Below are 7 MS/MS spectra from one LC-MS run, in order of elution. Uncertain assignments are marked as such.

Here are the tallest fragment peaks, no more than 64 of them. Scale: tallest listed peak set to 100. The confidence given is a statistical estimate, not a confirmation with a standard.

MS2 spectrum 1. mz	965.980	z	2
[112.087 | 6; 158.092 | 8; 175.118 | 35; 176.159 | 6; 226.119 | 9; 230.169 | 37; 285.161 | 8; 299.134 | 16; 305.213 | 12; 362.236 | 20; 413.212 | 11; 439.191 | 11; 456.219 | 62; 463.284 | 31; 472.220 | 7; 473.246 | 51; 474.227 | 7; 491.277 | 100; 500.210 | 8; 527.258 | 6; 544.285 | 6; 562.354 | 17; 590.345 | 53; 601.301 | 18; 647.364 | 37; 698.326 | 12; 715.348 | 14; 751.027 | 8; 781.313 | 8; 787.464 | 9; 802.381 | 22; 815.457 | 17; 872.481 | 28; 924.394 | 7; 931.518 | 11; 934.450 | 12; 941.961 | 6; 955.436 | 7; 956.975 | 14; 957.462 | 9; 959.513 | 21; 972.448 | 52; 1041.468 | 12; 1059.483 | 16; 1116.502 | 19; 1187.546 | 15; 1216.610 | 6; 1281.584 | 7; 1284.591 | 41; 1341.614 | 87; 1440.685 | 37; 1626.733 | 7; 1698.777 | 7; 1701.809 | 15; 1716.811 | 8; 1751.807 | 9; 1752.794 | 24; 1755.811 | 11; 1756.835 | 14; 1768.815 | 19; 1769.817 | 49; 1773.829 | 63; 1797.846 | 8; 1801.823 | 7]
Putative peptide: (tmtpro)-GEVGPAGSP(ox)GSNGAP(ox)GQR, 75%; else anything else, 25%
Ion assignments:
491.277  b2
1341.614  y15
456.219  y4-NH3
590.345  b3
972.448  y10
473.246  y4
1284.591  y14
647.364  b4
1440.685  y16
175.118  y1
463.284  a2
872.481  b7
802.381  y8
959.513  b8
362.236  b1
1116.502  y12
601.301  y6
562.354  a3
815.457  b6
299.134  internal-P(ox)GQ
1059.483  y11
1187.546  y13
956.975  precursor-H2O(2+)
1756.835  b17
715.348  y7
1041.468  y11-H2O
698.326  y7-NH3
305.213  tag ion
931.518  a8
957.462  precursor-NH3(2+)
226.119  internal-GPA
787.464  a6
500.210  internal-P(ox)GSNGA
158.092  y1-NH3
544.285  y5
527.258  y5-NH3
1216.610  b11
112.087  imm. R-NH3

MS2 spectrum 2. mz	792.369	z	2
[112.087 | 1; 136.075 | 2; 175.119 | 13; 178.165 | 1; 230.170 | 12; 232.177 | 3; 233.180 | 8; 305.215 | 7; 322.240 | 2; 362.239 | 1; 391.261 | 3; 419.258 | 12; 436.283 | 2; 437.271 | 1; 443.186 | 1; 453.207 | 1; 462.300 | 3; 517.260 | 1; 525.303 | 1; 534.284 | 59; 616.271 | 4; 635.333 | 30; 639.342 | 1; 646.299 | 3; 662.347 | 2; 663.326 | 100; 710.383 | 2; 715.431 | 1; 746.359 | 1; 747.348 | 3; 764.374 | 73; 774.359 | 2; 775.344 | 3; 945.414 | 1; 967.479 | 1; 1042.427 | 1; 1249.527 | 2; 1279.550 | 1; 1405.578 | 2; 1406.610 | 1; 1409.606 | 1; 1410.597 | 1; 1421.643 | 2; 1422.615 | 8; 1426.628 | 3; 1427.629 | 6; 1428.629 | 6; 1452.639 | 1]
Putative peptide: (tmtpro)-GYNAQ(deam)EYYDR, 80%; else anything else, 20%
Ion assignments:
175.119  y1
305.215  tag ion
616.271  y4
136.075  imm. Y
710.383  b4
453.207  y3
639.342  b3
362.239  b1
525.303  b2
112.087  imm. R-NH3
1409.606  b9
1042.427  y8-NH3

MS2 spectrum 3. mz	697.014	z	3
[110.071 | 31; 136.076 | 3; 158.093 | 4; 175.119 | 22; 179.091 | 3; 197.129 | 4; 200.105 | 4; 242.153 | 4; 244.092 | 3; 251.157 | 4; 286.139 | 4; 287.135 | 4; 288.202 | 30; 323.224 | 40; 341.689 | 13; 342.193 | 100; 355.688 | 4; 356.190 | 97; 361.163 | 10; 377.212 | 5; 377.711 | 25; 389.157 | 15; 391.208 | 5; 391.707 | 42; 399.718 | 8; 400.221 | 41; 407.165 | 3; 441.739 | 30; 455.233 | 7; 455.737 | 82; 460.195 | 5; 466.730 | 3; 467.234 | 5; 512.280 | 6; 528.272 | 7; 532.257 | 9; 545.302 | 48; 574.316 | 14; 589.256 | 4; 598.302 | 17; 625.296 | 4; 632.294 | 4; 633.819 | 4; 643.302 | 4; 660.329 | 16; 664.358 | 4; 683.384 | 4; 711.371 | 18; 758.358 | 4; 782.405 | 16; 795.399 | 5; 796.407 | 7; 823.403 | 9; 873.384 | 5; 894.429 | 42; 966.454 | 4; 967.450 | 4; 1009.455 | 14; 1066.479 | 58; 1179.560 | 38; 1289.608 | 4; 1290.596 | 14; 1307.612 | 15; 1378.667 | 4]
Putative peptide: (tmtpro)-Q(-nh3)ASHAQLGDAYDQEIR, 70%; else anything else, 30%
Ion assignments:
356.190  b4(2+)
455.737  b6(2+)
1066.479  y9
545.302  y4
391.707  b5(2+)
894.429  y7
400.221  y3-NH3
1179.560  y10
110.071  imm. H
288.202  y2
175.119  y1
711.371  b4
598.302  b9(2+)
660.329  y5
782.405  b5
1307.612  y11
1009.455  y8
574.316  b3
1290.596  y11-NH3
528.272  y4-NH3
512.280  b7(2+)
158.093  y1-NH3
1289.608  y11-H2O
1378.667  y12
633.819  b10(2+)
758.358  y13(2+)
643.302  y5-NH3
286.139  internal-LGD
244.092  internal-DQ
136.076  imm. Y

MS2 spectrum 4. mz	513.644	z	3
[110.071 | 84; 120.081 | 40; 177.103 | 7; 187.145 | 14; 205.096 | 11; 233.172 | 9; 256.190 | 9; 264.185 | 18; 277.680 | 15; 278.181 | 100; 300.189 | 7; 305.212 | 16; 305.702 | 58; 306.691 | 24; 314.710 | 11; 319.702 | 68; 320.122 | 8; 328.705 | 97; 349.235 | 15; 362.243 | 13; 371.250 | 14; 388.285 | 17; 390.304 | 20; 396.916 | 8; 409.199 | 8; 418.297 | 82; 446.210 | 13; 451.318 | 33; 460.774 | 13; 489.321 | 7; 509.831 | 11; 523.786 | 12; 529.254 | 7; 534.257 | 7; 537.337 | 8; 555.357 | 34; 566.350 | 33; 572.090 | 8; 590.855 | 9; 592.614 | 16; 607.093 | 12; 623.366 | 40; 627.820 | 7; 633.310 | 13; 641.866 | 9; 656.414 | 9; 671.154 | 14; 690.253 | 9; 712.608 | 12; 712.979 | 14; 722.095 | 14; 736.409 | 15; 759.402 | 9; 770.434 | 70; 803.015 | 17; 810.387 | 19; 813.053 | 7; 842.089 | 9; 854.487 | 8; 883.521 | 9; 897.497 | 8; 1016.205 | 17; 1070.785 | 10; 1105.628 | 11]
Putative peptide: (tmtpro)-LHTLFGDK(tmtpro), 99%
Specificity: one end was not made by the enzyme
Ion assignments:
278.181  b2(2+)
328.705  b3(2+)
110.071  imm. H
418.297  b1
770.434  y4
319.702  b3-H2O(2+)
623.366  y3
120.081  imm. F
555.357  b2
566.350  y2
451.318  y1
390.304  a1
305.212  tag ion
205.096  internal-FG
883.521  y5
320.122  internal-FGD
177.103  internal-FG-CO

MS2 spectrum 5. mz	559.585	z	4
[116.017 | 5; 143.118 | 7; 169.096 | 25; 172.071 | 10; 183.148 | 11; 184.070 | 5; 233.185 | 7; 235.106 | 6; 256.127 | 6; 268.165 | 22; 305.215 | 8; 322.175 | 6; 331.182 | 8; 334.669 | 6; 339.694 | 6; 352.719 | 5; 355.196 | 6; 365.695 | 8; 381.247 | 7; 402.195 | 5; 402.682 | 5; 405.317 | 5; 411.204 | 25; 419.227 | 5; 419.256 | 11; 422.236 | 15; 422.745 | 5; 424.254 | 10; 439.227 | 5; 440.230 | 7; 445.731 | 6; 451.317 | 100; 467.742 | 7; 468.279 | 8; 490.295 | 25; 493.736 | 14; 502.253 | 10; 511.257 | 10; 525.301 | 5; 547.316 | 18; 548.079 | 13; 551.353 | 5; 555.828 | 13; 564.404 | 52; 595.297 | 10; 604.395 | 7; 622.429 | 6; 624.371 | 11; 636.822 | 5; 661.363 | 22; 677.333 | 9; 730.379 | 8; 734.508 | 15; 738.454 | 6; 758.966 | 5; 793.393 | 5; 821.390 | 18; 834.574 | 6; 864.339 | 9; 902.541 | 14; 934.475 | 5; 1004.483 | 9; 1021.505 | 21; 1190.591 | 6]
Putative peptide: (tmtpro)-NAGNC(cam)LSPAVIVGLLK(tmtpro) via the M+1 peak, 99%
Ion assignments:
451.317  y1
564.404  y2
490.295  b2
268.165  internal-PAV
661.363  b4
1021.505  b7
547.316  b3
821.390  b5
734.508  y4
419.256  b1
1004.483  b7-NH3
305.215  tag ion
381.247  internal-PAVI
256.127  internal-SPA
355.196  internal-SPAV
934.475  b6
793.393  a5

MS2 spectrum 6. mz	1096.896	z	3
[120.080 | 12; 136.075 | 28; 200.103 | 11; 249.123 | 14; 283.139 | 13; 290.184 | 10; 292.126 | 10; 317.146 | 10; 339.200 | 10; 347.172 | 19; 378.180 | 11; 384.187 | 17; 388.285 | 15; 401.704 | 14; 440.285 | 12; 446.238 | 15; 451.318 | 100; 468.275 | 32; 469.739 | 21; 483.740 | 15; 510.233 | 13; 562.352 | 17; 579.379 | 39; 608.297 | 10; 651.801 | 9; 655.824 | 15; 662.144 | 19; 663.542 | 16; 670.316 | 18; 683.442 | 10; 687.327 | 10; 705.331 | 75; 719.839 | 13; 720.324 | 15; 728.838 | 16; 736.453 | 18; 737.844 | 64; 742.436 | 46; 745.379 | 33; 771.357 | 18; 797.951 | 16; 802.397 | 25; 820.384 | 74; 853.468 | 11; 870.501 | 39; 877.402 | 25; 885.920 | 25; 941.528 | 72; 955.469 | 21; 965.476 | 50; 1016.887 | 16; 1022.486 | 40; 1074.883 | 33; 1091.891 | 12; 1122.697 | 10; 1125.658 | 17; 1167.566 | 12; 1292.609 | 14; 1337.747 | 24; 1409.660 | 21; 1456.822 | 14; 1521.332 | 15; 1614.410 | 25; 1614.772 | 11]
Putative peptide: (tmtpro)-YYGGGYGSTQATFMVFQALAQYQK(tmtpro) via the M+1 peak, 99%
Ion assignments:
451.318  y1
941.528  y5
965.476  b6
742.436  y3
1022.486  b7
579.379  y2
870.501  y4
745.379  b4
468.275  b1
136.075  imm. Y
802.397  b5
1409.660  b11
347.172  internal-FQA
562.352  y2-NH3
1125.658  y7
446.238  internal-VFQA
120.080  imm. F
440.285  a1
853.468  y4-NH3
378.180  internal-FMV
317.146  internal-STQ

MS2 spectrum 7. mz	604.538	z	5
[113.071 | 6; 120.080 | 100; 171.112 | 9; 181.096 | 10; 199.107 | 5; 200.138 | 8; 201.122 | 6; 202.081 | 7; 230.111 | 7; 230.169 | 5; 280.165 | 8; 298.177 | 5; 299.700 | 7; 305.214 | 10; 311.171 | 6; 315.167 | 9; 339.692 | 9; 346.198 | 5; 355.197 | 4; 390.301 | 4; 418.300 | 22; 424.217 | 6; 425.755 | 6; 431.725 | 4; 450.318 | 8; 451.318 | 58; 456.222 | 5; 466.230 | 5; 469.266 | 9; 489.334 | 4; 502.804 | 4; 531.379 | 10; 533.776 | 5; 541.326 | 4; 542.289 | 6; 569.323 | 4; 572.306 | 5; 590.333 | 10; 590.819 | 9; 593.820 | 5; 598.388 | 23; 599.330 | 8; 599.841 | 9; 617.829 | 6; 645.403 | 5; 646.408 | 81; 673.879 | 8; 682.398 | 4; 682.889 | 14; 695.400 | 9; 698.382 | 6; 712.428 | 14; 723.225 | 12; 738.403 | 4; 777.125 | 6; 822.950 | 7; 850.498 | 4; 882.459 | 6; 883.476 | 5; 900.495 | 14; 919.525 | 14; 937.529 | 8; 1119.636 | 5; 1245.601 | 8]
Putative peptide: (tmtpro)-LLDFGSLSNLQVTQPTVGMNFK(tmtpro) via the M+1 peak, 90%
Ion assignments:
120.080  imm. F
646.408  b3
451.318  y1
598.388  y2
418.300  b1
712.428  y3
919.525  b6-H2O
900.495  y5
305.214  tag ion
531.379  b2
590.333  y8-H2O(2+)
181.096  internal-PT-H2O
590.819  y8-NH3(2+)
171.112  internal-PT-CO
315.167  internal-LSN
695.400  y3-NH3
937.529  b6
599.330  y8(2+)
280.165  internal-PTV-H2O
202.081  internal-SN
230.111  internal-TQ
299.700  y2(2+)
542.289  y7-NH3(2+)
201.122  internal-SL
298.177  internal-PTV
199.107  internal-PT
883.476  y5-NH3
1119.636  b8-H2O
355.197  internal-PTVG
850.498  b5
390.301  a1

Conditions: The sample analysed here came from Homo sapiens. The proteins had been digested by trypsin. Spectra were acquired by HCD fragmentation; the instrument was Orbitrap Astral.